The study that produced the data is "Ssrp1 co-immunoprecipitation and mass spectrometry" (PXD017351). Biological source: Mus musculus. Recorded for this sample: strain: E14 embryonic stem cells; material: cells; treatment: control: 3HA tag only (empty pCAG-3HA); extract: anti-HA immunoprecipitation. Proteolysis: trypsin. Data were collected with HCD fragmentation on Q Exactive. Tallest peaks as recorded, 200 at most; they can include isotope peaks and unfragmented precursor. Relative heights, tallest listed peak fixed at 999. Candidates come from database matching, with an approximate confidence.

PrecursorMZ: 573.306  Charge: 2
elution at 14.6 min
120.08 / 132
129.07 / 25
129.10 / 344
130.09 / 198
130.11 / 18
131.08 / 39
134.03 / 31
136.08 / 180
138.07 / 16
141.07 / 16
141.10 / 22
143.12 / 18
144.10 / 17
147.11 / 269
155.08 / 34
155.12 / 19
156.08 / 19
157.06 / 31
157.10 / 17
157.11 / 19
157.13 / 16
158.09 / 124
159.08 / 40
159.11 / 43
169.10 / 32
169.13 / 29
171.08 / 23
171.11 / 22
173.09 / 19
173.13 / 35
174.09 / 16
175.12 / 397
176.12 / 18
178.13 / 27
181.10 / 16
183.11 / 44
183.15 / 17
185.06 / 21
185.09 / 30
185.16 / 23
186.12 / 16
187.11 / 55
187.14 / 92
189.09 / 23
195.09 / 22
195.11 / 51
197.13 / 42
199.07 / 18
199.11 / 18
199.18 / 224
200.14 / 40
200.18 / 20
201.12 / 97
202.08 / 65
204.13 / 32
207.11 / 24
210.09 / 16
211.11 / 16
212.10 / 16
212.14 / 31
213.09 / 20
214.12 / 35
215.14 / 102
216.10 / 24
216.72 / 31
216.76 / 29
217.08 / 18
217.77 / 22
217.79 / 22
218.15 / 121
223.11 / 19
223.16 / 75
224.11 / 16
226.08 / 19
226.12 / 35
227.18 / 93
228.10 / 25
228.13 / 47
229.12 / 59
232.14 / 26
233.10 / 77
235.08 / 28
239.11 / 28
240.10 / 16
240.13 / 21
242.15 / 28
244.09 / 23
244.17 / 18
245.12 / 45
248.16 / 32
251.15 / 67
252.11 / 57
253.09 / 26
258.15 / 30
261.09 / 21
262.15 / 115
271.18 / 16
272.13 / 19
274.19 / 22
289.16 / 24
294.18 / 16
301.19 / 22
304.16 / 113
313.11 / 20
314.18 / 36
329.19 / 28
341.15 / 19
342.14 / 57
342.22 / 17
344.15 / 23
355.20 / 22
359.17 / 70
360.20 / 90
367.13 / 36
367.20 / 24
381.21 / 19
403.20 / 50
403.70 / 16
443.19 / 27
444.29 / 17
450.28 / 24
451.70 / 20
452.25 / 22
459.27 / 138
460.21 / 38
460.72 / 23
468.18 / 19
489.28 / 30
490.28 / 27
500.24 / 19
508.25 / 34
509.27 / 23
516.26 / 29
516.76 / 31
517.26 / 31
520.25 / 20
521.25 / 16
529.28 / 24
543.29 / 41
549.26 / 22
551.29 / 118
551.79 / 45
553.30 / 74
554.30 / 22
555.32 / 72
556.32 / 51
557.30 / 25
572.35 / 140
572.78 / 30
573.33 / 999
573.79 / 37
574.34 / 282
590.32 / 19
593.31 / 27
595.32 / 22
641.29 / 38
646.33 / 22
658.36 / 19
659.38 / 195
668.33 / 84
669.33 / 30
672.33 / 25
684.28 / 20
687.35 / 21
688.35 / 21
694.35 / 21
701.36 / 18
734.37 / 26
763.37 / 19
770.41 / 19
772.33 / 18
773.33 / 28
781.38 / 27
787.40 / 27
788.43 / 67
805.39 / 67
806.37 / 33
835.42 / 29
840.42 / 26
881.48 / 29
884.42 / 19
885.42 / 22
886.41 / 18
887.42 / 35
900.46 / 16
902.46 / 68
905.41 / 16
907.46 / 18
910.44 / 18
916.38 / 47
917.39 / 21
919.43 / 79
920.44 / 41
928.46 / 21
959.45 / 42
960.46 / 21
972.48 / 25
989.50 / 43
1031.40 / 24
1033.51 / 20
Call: ILNHDTSFAK
Conf.: fairly confident
Modifications: none; Molecular formula: C51H80N14O16; Bonds covered: 9 of 9; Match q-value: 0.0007; Protein match: Serine/threonine-protein kinase Nek2 (Nek2, O35942); Position in protein: 165-174; Organism: Mus musculus; Neutral mass: 1144.597 Da; Order taken from the database: none
Peaks accounted for:
147.11 y1
218.15 y2
452.25 y4
553.30 y5
668.33 y6
805.39 y7
403.20 y7²⁺
919.43 y8
460.21 y8²⁺
516.76 y9²⁺
227.18 b2
593.31 b5
694.35 b6
781.38 b7
928.46 b8
500.24 b9²⁺
129.10 y1-H2O
130.09 y1-NH3
200.14 y2-H2O
201.12 y2-NH3
451.70 y8-NH3²⁺
508.25 y9-NH3²⁺
763.37 b7-H2O
910.44 b8-H2O
199.18 a2
367.13 internal NHD
468.18 internal NHDT
120.08 immonium F
130.11 y1-H2O+i
200.18 a2+i
403.70 y7²⁺+i
460.72 y8²⁺+i
517.26 y9²⁺+i
554.30 y5+i
669.33 y6+i
920.44 y8+i
Likely also present: ASSNESLVANR (2+), giving b2 159.08, y1 175.12, y2 289.16, y3 360.20, y4 459.27, y5 572.35, y6 659.38, y7 788.43, y9 989.50